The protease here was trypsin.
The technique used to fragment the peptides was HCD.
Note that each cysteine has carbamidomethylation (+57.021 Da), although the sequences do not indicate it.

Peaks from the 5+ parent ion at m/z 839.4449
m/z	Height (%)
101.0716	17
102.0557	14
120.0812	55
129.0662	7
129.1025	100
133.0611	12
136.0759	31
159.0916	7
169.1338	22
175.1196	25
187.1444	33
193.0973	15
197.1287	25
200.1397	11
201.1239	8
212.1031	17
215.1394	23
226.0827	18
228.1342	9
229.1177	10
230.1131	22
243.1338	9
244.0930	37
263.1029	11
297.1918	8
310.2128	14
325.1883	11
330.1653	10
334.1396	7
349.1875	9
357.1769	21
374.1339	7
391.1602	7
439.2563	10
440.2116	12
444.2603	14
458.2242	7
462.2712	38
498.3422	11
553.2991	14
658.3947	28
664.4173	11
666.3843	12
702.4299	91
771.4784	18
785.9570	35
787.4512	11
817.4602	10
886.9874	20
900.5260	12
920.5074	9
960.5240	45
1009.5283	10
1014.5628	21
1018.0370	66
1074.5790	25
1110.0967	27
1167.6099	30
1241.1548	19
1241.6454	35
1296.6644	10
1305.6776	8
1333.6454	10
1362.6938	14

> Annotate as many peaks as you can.
175.1196,y1 +R
498.3422,y4 +PLL
702.4299,y6 +GF
817.4602,y7 +D
664.4173,y11^2
785.9570,y13^2 +NE
886.9874,y15^2 +SD
960.5240,y16^2 +F
1018.0370,y17^2 +D
1074.5790,y18^2 +I
1110.0967,y19^2 +A
1167.6099,y20^2 +D
1241.1548,y21^2 +F
1362.6938,y23^2 +DQ
349.1875,b3 +GYK
462.2712,b4 +I
658.3947,b6 +PV
771.4784,b7 +I
900.5260,b8 +E
1014.5628,b9 +N
1009.5283,y17-17^2
1296.6644,y22-17^2
444.2603,b4-18
193.0973,a2
129.0662,GA internal
169.1338,PV-28 internal
187.1444,TL-28 internal
197.1287,PV internal
200.1397,NL-28 internal
201.1239,LD-28 internal
212.1031,GAT-18 internal
215.1394,TL internal
226.0827,EN-18 internal
228.1342,NL internal
229.1177,LD internal
230.1131,GAT internal
243.1338,IE internal
244.0930,EN internal
263.1029,FD internal
310.2128,IPV internal
330.1653,TLD internal
334.1396,FDA internal
357.1769,IEN internal
391.1602,DQF internal
439.2563,PVIE internal
458.2242,TLDQ internal
553.2991,PVIEN internal
666.3843,PVIENL internal
101.0716,imm Q
102.0557,imm E
120.0812,imm F
136.0759,imm Y

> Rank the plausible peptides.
{"GYKIPVIENLGATLDQFDAIDFSDNEIRKLDGFPLLR": 0.99}